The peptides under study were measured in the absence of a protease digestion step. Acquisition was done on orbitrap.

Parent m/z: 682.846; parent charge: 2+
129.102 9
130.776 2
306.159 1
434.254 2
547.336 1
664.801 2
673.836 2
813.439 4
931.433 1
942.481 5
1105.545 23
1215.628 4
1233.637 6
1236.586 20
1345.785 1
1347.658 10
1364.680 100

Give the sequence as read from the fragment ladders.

Precursor (2+) at m/z 682.846: neutral mass 1363.677 Da.

y ions read from the C-terminal end; the starting point is water plus a proton (19.018):
y2 306.159: +287.141 = a gap that fits M + R, or T + W (order open)
y3 434.254: +128.095 = K
y4 547.336: +113.082 = L/I
y6 813.439: +266.103 = a gap that fits E + H (order open)
y7 942.481: +129.042 = E
y8 1105.545: +163.064 = Y
y9 1236.586: +131.041 = M
MH+ - last y ion: 128.10 = K

Take a proton (1.007) as the start and read the b series from the N-terminus:
b(n) 931.433: +930.426 = unidentified residues
b(n) 1215.628: +284.195 = a gap that fits K + R (order open)
(MH+ - H2O) less the final b ion: 131.05 = M

Joining the ladders at b 1215.628 and y 306.159: 156.09 = R

Putting the steps together: KMYE<266.103>LKRM. This is not a full sequence. L is written for L/I.

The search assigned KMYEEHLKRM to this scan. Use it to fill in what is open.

EH accounts for the 266.103 gap (calc. 266.102).
Whole peptide: calculated 1363.674 Da, measured 1363.677.

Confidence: very high
Peak assignments: [(306.159, "y2"), (434.254, "y3"), (547.336, "y4"), (673.836, "p-H2O^2+"), (813.439, "y6"), (931.433, "b7"), (942.481, "y7"), (1105.545, "y8"), (1215.628, "b9"), (1236.586, "y9"), (1364.680, "p")]